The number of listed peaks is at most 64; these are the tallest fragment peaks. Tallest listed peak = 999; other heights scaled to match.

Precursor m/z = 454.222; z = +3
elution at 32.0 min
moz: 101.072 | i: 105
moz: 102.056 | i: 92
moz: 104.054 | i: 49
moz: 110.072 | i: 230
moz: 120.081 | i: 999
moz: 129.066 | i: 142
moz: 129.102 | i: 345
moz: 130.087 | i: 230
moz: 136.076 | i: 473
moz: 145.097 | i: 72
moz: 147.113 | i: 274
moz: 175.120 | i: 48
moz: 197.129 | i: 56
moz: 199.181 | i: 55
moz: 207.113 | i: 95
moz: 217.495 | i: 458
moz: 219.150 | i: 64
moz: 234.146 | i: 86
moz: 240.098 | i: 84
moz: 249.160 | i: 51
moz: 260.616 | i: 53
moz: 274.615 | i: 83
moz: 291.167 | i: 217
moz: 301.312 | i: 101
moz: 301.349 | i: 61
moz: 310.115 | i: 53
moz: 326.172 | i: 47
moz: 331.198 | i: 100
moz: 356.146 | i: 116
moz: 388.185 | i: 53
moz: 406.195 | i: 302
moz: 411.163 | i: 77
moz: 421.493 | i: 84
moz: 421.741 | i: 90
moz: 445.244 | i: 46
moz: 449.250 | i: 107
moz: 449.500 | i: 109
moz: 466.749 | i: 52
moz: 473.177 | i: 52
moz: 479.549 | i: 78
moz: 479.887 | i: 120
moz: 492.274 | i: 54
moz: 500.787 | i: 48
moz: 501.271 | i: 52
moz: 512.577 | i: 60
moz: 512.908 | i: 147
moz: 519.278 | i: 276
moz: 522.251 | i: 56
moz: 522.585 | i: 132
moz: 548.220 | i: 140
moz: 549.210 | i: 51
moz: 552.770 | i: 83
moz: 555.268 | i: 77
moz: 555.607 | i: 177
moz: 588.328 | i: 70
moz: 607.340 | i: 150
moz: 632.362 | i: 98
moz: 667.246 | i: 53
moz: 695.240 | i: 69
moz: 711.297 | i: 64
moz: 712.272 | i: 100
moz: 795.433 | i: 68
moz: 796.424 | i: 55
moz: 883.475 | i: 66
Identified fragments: 147.113 [y1], 234.146 [y2], 291.167 [y3], 406.195 [y4], 519.278 [y5], 632.362 [y6], 795.433 [y7], 466.749 [y8++], 552.770 [y10++], 129.102 [y1-H2O], 130.087 [y1-NH3], 388.185 [y4-H2O], 501.271 [y5-H2O], 240.098 [b2-NH3], 411.163 [b4-H2O], 548.220 [b5-H2O], 549.210 [b5-NH3], 274.615 [b5-H2O++], 712.272 [b6-NH3], 356.146 [b6-H2O++], 101.072 [a1], 310.115 [int. GDH], 473.177 [int. GDHY], 110.072 [immonium H], 136.076 [immonium Y]
Rank 1: QQGDHYILN[+0.9840]GSK
Assignment confidence: 99%
Alternative assignments: none
Mods: deamidation on N9 | Calculated mass: 1359.6419 Da | Explained intensity: 45% | Cleavages seen: 9 of 11 | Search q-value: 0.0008 | From protein: Isobutyryl-CoA dehydrogenase, mitochondrial (Acad8, Q9D7B6) | Taxon: Mus musculus | Neutral mass: 1359.644 Da | Residues whose order the peaks leave open: G3-D4

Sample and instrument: The sample was taken from Mus musculus. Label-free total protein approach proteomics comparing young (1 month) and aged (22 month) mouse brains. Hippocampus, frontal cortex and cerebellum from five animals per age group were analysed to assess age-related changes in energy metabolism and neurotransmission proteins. Conditions of this sample: strain: C57BL/10J; extract: SDS lysate, MED FASP LysC and trypsin digest. Cleaved with trypsin. Note that the data were acquired on Q Exactive HF with HCD fragmentation.